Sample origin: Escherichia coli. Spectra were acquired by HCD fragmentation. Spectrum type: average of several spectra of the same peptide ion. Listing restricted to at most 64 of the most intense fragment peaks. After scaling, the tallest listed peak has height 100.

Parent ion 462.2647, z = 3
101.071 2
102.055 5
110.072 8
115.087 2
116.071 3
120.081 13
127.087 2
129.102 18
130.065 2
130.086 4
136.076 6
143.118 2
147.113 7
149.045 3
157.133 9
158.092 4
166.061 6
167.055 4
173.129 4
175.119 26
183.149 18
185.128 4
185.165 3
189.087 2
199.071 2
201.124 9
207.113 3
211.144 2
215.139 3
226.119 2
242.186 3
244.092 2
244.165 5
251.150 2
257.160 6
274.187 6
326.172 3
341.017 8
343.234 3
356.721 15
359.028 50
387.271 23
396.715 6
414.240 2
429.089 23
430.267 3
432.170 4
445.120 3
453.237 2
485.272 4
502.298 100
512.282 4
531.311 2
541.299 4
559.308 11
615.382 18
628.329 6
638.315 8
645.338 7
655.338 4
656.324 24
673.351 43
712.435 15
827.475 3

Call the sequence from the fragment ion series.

A precursor at m/z 462.2647 with charge 3+ means a neutral mass of 1383.772 Da.

y series (read from the C-terminus; start 19.018, water plus a proton):
y1 175.119: +156.101 = R
y2 274.187: +99.068 = V
y3 387.271: +113.084 = L/I
y4 502.298: +115.027 = D
y5 615.382: +113.084 = L/I
y6 712.435: +97.053 = P
What remains between the final y ion and the whole peptide (MH+)? 672.34 = an unassigned stretch

b ladder from the N-terminus, baseline proton = 1.007:
b2 242.186: +241.179 = a gap that could be K + L/I
b3 343.234: +101.048 = T
b4 430.267: +87.033 = S
b5 559.308: +129.041 = E
b6 673.351: +114.043 = N

Combined: <241.179>TSENPLDLVR. These steps give only the mass of each gap. L = Leu or Ile.

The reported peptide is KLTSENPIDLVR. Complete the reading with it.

241.179 = KL (calculated 241.179)
Total: 1383.772 Da calculated, 1383.772 Da from the precursor.

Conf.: 99%
Identified fragments:
* 102.06 = imm(E)
* 158.09 = y_1-NH3+
* 175.12 = y_1+
* 183.15 = PI-CO internal
* 189.09 = TS internal
* 211.14 = PI internal
* 215.14 = LT internal
* 242.19 = b_2+
* 244.09 = EN internal
* 257.16 = y_2-NH3+
* 274.19 = y_2+
* 326.17 = PID internal
* 343.23 = b_3+
* 356.72 = y_6++
* 387.27 = y_3+
* 430.27 = b_4+
* 432.17 = TSEN internal
* 485.27 = y_4-NH3+
* 502.30 = y_4+
* 531.31 = a_5+
* 541.30 = b_5-H2O+
* 559.31 = b_5+
* 615.38 = y_5+
* 655.34 = b_6-H2O+
* 656.32 = b_6-NH3+
* 673.35 = b_6+
* 712.44 = y_6+